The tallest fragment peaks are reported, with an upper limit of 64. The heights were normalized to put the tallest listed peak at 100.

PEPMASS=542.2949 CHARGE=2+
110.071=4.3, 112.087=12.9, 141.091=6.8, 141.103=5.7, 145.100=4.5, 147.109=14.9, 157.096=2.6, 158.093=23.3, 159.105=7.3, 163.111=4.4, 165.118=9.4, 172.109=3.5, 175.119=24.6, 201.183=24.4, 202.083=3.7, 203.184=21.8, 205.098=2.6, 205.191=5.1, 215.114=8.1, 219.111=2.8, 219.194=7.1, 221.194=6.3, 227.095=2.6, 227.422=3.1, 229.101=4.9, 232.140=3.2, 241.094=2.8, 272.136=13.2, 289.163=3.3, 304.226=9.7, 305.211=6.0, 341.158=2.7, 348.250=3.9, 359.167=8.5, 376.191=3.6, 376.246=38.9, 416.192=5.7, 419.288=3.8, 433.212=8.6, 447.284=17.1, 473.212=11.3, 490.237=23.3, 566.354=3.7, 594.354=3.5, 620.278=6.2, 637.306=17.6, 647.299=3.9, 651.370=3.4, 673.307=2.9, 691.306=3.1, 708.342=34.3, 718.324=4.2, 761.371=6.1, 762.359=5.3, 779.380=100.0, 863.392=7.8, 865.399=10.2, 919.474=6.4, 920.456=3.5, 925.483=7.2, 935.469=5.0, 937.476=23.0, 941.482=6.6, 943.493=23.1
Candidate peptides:
- [iTRAQ8plex]-AAFGGSGGR	99%
Modified residues: an iTRAQ 8-plex tag on the N-terminus | Matched intensity: 45% | Cleavages seen: 8 of 8 | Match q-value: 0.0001 | From protein: Keratin, type II cytoskeletal 2 epidermal (KRT2, P35908) | Protein positions: 516-524 | Taxon: Homo sapiens
Peak assignments: immonium R-NH3 (112.087) | y(1)-NH3 (158.093) | y(1) (175.119) | internal GGS (202.083) | internal FG (205.098) | y(2)-NH3 (215.114) | internal AF (219.111) | y(2) (232.140) | y(3)-NH3 (272.136) | y(3) (289.163) | cleaved tag (305.211) | a(1) (348.250) | y(4)-NH3 (359.167) | y(4) (376.191) | b(1) (376.246) | y(5)-NH3 (416.192) | a(2) (419.288) | y(5) (433.212) | b(2) (447.284) | y(6)-NH3 (473.212) | y(6) (490.237) | a(3) (566.354) | b(3) (594.354) | y(7)-NH3 (620.278) | y(7) (637.306) | b(4) (651.370) | y(8)-NH3 (691.306) | y(8) (708.342)

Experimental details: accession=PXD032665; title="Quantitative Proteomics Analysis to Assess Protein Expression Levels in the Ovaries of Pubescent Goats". Species: Capra hircus. Conditions of this sample: strain: Anhui white goat; material: ovary; itraq mix: prepubertal and pubertal ovaries. Proteolysis was carried out with trypsin. The data come from Q Exactive HF.